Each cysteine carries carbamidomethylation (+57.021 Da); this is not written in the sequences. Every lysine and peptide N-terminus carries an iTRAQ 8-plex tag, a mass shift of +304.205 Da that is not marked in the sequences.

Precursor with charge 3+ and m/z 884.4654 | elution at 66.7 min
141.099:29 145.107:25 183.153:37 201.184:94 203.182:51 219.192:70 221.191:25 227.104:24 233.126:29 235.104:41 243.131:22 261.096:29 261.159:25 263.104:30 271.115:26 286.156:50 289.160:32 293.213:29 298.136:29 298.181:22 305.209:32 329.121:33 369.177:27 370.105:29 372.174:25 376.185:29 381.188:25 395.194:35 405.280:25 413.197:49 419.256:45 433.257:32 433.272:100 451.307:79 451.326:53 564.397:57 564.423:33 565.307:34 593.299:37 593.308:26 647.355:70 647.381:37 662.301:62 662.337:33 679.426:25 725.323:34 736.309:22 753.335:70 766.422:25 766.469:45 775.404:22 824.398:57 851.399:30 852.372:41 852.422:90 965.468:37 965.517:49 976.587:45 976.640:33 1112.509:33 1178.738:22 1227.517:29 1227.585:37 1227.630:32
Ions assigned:
mz,ion
376.185,int LFD
405.280,a1
433.272,b1
451.326,y1
564.397,y2
565.307,a2
593.299,b2
679.426,y3
736.309,b3-NH3
753.335,b3
766.469,y4
965.468,b5
976.587,y6
1227.585,b7
Possible peptides: {"QCCVLFDFVSDPLSDLK": "secure, 99%"}
Chemical formula: C104[13C]14H187N27[15N]2O35S2
Monoisotopic mass: 2650.3596 Da
Neutral mass: 2650.374 Da

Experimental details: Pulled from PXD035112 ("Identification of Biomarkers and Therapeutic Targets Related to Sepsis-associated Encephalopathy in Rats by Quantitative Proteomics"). organism=Rattus norvegicus. Sample conditions: strain: Sprague-Dawley; material: whole brain tissue; time: 24 h after surgery; mixed groups: cecal ligation and puncture sepsis and sham surgery. Proteolysis: trypsin. The data come from TripleTOF 5600.